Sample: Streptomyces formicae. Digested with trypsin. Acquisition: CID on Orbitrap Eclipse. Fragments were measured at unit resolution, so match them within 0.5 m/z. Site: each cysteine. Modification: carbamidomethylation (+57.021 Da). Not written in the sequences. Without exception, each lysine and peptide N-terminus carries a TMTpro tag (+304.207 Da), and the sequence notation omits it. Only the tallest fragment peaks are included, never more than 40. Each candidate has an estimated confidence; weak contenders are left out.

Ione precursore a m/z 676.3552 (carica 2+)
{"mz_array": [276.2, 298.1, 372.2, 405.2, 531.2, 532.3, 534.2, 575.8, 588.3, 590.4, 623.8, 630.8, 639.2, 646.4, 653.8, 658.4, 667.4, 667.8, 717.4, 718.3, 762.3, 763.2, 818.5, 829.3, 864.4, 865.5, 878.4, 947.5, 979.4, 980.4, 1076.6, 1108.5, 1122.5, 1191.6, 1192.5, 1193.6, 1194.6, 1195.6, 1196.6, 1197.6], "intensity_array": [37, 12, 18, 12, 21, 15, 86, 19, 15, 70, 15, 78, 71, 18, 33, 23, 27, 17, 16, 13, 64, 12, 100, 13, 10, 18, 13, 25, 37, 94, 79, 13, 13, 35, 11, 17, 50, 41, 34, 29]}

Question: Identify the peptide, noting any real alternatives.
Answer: {"GLDLDEETR": "99%"}

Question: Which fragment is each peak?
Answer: 276.2 -> y2, 405.2 -> y3, 534.2 -> y4, 762.3 -> y6, 590.4 -> b3, 818.5 -> b5, 947.5 -> b6, 1076.6 -> b7, 667.4 -> parent-H2O^2, 763.2 -> y6+i

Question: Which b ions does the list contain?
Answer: b3, b5, b6 and b7.

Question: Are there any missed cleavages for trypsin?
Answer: No.